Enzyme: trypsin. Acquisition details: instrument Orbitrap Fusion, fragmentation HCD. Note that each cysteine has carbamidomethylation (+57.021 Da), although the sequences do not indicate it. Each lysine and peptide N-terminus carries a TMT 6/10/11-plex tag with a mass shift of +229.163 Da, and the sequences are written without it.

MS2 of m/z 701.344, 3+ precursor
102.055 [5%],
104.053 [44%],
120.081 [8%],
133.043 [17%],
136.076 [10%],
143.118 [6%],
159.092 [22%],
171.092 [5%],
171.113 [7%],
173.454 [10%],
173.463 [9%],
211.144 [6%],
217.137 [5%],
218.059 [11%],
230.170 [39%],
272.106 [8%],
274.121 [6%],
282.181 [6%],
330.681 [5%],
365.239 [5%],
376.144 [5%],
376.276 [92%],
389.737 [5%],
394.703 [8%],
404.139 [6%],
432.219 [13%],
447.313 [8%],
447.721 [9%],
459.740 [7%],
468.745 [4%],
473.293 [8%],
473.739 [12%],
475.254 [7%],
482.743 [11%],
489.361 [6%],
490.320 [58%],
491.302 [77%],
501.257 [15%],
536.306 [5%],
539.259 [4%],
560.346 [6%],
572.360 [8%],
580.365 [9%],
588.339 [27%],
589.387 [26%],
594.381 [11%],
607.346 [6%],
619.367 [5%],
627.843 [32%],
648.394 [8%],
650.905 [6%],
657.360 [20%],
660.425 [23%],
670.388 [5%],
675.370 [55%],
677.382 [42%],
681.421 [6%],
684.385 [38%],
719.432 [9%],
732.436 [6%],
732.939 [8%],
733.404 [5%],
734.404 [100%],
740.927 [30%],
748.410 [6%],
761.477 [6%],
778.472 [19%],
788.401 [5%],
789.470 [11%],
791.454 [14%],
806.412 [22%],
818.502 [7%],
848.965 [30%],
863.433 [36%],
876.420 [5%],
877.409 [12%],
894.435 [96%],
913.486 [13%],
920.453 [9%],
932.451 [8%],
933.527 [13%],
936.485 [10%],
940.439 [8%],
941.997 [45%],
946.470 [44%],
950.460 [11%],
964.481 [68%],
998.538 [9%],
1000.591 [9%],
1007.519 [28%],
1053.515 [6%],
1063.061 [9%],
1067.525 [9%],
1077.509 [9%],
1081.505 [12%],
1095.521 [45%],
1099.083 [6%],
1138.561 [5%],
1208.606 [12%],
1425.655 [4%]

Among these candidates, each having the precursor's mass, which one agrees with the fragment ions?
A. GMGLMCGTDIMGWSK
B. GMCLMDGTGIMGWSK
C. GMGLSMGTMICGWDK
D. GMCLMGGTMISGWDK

C, peptide GMGLSMGTMICGWDK.

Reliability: fairly high, 90%
Assignments: y1 (376.28) | y2 (491.30) | y3 (677.38) | y4 (734.40) | y5 (894.44) | y5++ (447.72) | y6 (1007.52) | y7 (1138.56) | b3 (475.25) | b4 (588.34) | b5 (675.37) | b6 (806.41) | b7 (863.43) | b8 (964.48) | b9 (1095.52) | b10 (1208.61) | b12 (1425.66) | y2-H2O (473.29) | y3-NH3++ (330.68) | y5-H2O (876.42) | y5-NH3 (877.41) | b5-H2O (657.36) | b6-H2O (788.40) | b8-H2O (946.47) | b9-H2O (1077.51) | a4 (560.35) | a8 (936.49) | a9 (1067.53) | int(GL-CO) (143.12) | int(GL) (171.11) | int(CG) (218.06) | int(IC) (274.12) | int(CGW) (404.14) | imm(M) (104.05) | imm(C(cam)) (133.04) | imm(W) (159.09) | cleaved tag (230.17)